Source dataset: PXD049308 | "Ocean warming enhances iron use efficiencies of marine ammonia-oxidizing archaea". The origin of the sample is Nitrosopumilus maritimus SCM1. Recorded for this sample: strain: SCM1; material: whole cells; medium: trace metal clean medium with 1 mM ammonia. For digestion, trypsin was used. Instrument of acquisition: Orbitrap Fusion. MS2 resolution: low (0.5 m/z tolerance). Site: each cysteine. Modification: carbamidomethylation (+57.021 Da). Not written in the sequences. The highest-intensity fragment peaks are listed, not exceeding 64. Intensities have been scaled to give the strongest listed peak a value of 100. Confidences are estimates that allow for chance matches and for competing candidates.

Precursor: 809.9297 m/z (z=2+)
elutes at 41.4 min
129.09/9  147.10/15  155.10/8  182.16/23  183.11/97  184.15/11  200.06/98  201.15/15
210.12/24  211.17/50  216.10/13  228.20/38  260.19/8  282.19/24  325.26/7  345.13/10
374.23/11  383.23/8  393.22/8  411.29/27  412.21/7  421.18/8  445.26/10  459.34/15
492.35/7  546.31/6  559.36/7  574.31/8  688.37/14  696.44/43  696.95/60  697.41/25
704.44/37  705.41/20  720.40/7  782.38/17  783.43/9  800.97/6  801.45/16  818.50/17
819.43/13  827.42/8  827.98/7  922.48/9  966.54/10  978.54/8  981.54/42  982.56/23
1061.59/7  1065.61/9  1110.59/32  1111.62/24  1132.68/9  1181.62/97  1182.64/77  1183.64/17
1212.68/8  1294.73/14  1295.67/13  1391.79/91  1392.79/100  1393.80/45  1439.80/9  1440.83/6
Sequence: QVPIAEYNPFEAIK, very strong, 98%
Modified residues: none
Monoisotopic mass: 1617.8403 Da
Precursor mass error: +2.8 ppm
Share of listed intensity explained: 53%
Species: Nitrosopumilus maritimus
Observed mass: 1617.845 Da
Labelled peaks: y1 (147.10); y2 (260.19); y6 (704.44); y7 (818.50); y8 (981.54); y9 (1110.59); y10 (1181.62); y11 (1294.73); y12 (1391.79); y12++ (696.44); b2 (228.20); b3 (325.26); y1-H2O (129.09); b2-H2O (210.12); b2-NH3 (211.17); b4-NH3 (421.18); b5-NH3 (492.35); a2 (200.06); p-H2O++ (800.97); y6 iso1 (705.41); y8 iso1 (982.56); y9 iso1 (1111.62); y10 iso1 (1182.64); y11 iso1 (1295.67)